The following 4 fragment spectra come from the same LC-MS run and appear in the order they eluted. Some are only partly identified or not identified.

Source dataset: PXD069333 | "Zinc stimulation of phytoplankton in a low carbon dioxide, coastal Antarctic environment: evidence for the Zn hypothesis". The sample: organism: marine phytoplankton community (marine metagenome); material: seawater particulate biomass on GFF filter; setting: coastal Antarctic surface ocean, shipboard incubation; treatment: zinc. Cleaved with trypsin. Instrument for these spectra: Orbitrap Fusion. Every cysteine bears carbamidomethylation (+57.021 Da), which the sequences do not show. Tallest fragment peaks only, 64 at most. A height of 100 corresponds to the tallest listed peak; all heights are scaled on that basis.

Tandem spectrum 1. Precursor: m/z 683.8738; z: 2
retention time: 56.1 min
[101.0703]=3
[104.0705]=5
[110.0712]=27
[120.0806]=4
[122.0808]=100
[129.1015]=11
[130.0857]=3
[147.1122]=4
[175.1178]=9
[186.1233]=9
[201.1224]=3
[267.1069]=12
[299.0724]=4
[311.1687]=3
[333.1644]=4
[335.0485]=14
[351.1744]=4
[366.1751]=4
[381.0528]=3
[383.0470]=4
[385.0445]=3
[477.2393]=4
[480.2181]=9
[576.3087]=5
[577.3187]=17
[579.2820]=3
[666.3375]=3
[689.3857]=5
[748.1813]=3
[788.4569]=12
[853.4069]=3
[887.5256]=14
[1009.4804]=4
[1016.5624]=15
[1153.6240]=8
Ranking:
  QVHDVVLVGGSTR (confidence 0.99)
Residues the ladder does not order: Q1-D4, G9-T12
Fragment ions: [(110.0712, "imm. H"), (887.5256, "y(9)"), (788.4569, "y(8)"), (175.1178, "y(1)"), (480.2181, "b(4)"), (576.3087, "y(6)"), (689.3857, "y(7)"), (477.2393, "y(5)"), (579.2820, "b(5)"), (101.0703, "a(1)")]

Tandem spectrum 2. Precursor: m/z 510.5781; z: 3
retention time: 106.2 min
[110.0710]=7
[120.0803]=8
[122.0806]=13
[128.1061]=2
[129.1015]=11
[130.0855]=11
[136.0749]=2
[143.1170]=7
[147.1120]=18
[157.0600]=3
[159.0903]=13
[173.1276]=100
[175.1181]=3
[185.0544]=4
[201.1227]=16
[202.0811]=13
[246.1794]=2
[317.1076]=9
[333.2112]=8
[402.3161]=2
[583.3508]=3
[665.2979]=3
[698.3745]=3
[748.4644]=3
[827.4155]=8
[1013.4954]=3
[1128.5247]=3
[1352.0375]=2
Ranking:
  SLSNDWEDH(+15.99)LAVK (confidence 0.50)
  something else (confidence 0.50)
Fragment ions: [(173.1276, "a(2)"), (147.1120, "y(1)"), (201.1227, "b(2)"), (202.0811, "internal SN"), (159.0903, "imm. W"), (130.0855, "y(1)-NH3"), (129.1015, "y(1)-H2O"), (317.1076, "internal SND"), (827.4155, "y(7)"), (110.0710, "imm. H"), (1128.5247, "y(9)"), (1013.4954, "y(8)"), (698.3745, "y(6)"), (583.3508, "y(5)"), (665.2979, "y(11)++"), (246.1794, "y(2)")]

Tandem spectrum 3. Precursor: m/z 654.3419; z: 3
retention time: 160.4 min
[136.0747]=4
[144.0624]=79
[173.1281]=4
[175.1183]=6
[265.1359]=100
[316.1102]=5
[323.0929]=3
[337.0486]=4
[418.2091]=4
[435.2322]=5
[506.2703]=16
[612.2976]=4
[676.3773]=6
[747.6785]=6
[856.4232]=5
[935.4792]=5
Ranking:
  DPNATIIMLGTGTGIAP(+15.99)FR (confidence 0.40)
  something else (confidence 0.60)
Fragment ions: [(506.2703, "y(4)"), (175.1183, "y(1)"), (676.3773, "y(6)"), (856.4232, "b(8)"), (935.4792, "y(9)"), (435.2322, "y(3)"), (612.2976, "b(6)"), (418.2091, "y(3)-NH3")]

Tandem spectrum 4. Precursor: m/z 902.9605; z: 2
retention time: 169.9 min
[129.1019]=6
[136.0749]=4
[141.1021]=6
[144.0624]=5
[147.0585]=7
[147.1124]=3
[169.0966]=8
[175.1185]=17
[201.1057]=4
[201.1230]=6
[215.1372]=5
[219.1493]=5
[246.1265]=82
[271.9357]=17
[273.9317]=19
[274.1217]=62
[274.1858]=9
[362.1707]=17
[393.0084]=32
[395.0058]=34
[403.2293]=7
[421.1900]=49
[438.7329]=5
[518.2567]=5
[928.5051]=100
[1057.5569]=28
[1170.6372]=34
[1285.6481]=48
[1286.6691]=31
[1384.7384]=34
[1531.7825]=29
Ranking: not identified